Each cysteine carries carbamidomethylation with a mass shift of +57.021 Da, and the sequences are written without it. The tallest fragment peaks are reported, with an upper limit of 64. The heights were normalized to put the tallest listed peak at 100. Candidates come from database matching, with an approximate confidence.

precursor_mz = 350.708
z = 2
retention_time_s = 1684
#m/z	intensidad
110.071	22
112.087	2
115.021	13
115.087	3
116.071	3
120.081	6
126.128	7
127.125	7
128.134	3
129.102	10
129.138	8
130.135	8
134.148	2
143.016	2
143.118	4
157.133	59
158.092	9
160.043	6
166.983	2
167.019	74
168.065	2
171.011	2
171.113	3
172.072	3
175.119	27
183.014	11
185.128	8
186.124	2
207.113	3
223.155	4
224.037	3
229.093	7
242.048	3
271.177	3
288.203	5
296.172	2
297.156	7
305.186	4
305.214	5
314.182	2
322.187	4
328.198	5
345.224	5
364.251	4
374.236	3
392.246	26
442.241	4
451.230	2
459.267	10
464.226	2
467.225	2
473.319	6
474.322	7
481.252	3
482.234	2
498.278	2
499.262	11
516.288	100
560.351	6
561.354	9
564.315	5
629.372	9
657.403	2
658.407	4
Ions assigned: y1 +R 175.119, y2 +L 288.203, y3 +G 345.224, y4 +N 459.267, y5 +G 516.288, y6 +L 629.372, b2 +AL 185.128, y1-17 158.092, y2-17 271.177, y3-17 328.198, y4-17 442.241, y5-17 499.262, a2 157.133, LG-28 internal 143.118, LG internal 171.113, GN internal 172.072, GNG internal 229.093, imm R-17 112.087
Candidate: ALGNGLR
Est. probability: 99%
Could also be: none close
Chemical formula: C29H53N11O9
Monoisotopic mass: 699.4028 Da
Explained intensity: 46%
Backbone bonds with an ion: 6 of 6
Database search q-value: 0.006
Neutral mass: 699.401 Da

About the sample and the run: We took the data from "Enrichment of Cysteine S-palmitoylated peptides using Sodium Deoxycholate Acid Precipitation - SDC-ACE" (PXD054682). Species listed for the study: Acyrthosiphon pisum and Mus musculus. Proteins were subjected to digestion with trypsin. The experiment used HCD for fragmentation.